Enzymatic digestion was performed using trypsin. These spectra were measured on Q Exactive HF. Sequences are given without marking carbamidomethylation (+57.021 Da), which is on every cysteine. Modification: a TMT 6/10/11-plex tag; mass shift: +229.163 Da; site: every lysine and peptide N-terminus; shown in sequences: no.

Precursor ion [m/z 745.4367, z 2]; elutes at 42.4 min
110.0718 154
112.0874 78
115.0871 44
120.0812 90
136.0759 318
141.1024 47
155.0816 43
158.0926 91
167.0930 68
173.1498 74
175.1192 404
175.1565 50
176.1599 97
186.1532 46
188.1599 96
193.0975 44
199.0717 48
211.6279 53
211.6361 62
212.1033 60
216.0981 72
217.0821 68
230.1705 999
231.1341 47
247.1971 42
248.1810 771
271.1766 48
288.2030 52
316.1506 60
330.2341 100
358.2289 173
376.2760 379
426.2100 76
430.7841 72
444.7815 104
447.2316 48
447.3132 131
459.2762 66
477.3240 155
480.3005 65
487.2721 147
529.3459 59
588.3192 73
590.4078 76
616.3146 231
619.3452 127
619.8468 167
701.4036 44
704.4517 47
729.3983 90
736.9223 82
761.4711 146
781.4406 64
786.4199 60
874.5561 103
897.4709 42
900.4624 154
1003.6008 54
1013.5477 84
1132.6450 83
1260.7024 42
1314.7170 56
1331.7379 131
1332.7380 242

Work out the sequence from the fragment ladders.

The neutral mass of the precursor (m/z 745.4367, 2+) is 1488.859 Da.

The y ions, taken from the C-terminus, build up from water plus a proton (19.018):
y1 376.2760: +357.2582 = K(+229.16)
y2 477.3240: +101.0480 = T
y3 590.4078: +113.0838 = L/I
y4 704.4517: +114.0439 = N
y5 761.4711: +57.0194 = G
y6 874.5561: +113.0850 = L/I
y7 1003.6008: +129.0447 = E
y8 1132.6450: +129.0442 = E
What is left from the last y ion to MH+: 357.22 = Q with the terminal +229.16

Start at 1.007 (a proton) and follow the b series from the N-terminus:
b1 358.2289: +357.2216 = Q with the terminal +229.16
b2 487.2721: +129.0432 = E
b3 616.3146: +129.0425 = E
b4 729.3983: +113.0837 = L/I
b5 786.4199: +57.0216 = G
b6 900.4624: +114.0425 = N
b7 1013.5477: +113.0853 = L/I
Beyond the last b ion, up to the whole peptide (MH+, less water): 458.31 = a mass that would fit K(+229.16) + T

The assignment is QEELGNLTK, and calculation gives its mass as 1488.855 Da. Telling L from I takes more than these masses.

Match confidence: 0.99
Interpreted peaks: 230.1705 -> whole tag, 330.2341 -> a_1, 358.2289 -> b_1, 376.2760 -> y_1, 459.2762 -> a_2, 477.3240 -> y_2, 487.2721 -> b_2, 588.3192 -> a_3, 590.4078 -> y_3, 616.3146 -> b_3, 701.4036 -> a_4, 704.4517 -> y_4, 729.3983 -> b_4, 736.9223 -> p-NH3^2, 761.4711 -> y_5, 786.4199 -> b_5, 874.5561 -> y_6, 900.4624 -> b_6, 1003.6008 -> y_7, 1013.5477 -> b_7, 1132.6450 -> y_8